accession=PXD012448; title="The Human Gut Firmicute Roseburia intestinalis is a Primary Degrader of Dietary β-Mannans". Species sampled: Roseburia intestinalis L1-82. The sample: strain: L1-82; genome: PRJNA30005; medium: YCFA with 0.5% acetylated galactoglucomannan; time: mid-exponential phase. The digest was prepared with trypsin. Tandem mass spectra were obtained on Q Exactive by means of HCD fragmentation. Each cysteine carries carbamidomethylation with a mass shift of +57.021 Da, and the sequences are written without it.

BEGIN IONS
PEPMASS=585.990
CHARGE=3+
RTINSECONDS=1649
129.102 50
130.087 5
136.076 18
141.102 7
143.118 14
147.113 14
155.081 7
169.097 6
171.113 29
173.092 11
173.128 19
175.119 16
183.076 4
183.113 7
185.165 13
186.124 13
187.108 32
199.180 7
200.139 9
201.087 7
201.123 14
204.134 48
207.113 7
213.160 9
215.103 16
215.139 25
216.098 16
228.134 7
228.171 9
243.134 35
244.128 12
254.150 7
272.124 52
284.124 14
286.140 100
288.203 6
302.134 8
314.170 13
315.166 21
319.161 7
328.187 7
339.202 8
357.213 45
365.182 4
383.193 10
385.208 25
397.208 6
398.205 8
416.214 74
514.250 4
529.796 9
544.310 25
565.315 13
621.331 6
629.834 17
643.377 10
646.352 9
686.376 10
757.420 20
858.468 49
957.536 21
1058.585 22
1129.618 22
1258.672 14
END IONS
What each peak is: 147.113 (y1+ +K) | 204.134 (y2+ +G) | 319.161 (y3+ +D) | 416.214 (y4+ +P) | 544.310 (y5+ +K) | 643.377 (y6+ +V) | 757.420 (y7+ +N) | 858.468 (y8+ +T) | 957.536 (y9+ +V) | 1058.585 (y10+ +T) | 529.796 (y10++) | 1129.618 (y11+ +A) | 565.315 (y11++) | 1258.672 (y12+ +E) | 629.834 (y12++) | 686.376 (y13++ +I) | 171.113 (b2+ +IG) | 286.140 (b3+ +D) | 385.208 (b4+ +V) | 129.102 (y1-H2O+) | 130.087 (y1-NH3+) | 186.124 (y2-H2O+) | 187.108 (y2-NH3+) | 302.134 (y3-NH3+) | 398.205 (y4-H2O+) | 143.118 (a2+) | 357.213 (a4+) | 155.081 (AT-H2O internal) | 173.092 (AT internal) | 173.128 (TV-CO internal) | 183.076 (EA-H2O internal) | 183.113 (TV-H2O internal) | 185.165 (VI-CO internal) | 201.087 (EA internal) | 201.123 (TV internal) | 213.160 (VI internal) | 215.103 (DV internal) | 215.139 (IE-CO internal) | 216.098 (TN internal) | 228.171 (VK internal) | 243.134 (IE internal) | 272.124 (GDV internal) | 314.170 (IEA internal) | 315.166 (VTN internal) | 328.187 (DVI internal)
Matches:
- IGDVIEATVTNVKPDGK (0.99)
Cleavages seen: 15 of 16
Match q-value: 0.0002
Protein: Conserved virulence factor B (cvfB, C7G5B4)
Observed mass: 1754.948 Da
Residues the ladder does not order: I1-G2